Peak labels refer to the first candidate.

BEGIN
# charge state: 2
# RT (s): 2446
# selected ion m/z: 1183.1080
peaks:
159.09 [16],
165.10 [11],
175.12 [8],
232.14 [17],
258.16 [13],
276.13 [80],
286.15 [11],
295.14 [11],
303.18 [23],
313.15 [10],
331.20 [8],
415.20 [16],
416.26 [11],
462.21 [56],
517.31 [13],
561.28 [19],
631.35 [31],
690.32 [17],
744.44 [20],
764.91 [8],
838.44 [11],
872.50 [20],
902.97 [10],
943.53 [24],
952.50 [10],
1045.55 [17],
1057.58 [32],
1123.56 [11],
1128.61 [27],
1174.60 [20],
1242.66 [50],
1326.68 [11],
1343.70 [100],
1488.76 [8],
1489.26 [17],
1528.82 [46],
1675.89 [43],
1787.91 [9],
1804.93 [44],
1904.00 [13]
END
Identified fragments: 1343.70 (y13), 276.13 (b2), 462.21 (b3), 1242.66 (y12), 1528.82 (y14), 1804.93 (y16), 1675.89 (y15), 1057.58 (y10), 631.35 (y6), 1128.61 (y11), 943.53 (y9), 303.18 (y3), 872.50 (y8), 744.44 (y7), 1174.60 (precursor-NH3 2+), 561.28 (b4), 232.14 (y2), 1045.55 (y18 2+), 690.32 (b5), 415.20 (internal-WVE), 159.09 (immonium W), 1904.00 (y17), 517.31 (y5), 286.15 (y3-NH3), 1326.68 (y13-NH3), 416.26 (y4), 838.44 (y15 2+), 1123.56 (b8), 952.50 (y17 2+), 902.97 (y16 2+), 1787.91 (y16-NH3), 175.12 (y1), 764.91 (y14 2+)
Suggested sequence: FQWVEFK[Carbamidomethyl]TNANAQINTLAGR
How sure: probable
Elemental formula: C106H161N31O31
Calculated mass: 2364.1975 Da
Mass error: +1.7 ppm
Order not fixed by the main ion series: F1-Q2

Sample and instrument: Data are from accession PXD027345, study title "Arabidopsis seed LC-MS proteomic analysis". Species: Arabidopsis thaliana. The study follows total protein levels in Arabidopsis seeds at five physiological stages of germination: dry seed and 6, 26, 48 and 72 hours after imbibition, each in three biological replicates. The proteome was compared with total and polysome-associated mRNA from the same extracts to test whether changes in polysome association precede changes in protein abundance. Freeze-dried seeds extracted in Tris/sucrose/KCl/MgCl2 buffer with cycloheximide and chloramphenicol; chloroform/methanol precipitation; tryptic digest; Oasis HLB SPE cleanup; nanoAcquity 2-D UPLC coupled to Q Exactive HF. Sample details: strain: Columbia-0; material: germinating seeds; genotype: wild type; extract: total protein, chloroform/methanol precipitation, tryptic digest. The proteins underwent trypsin digestion. Recorded with HCD fragmentation (instrument: Q Exactive HF).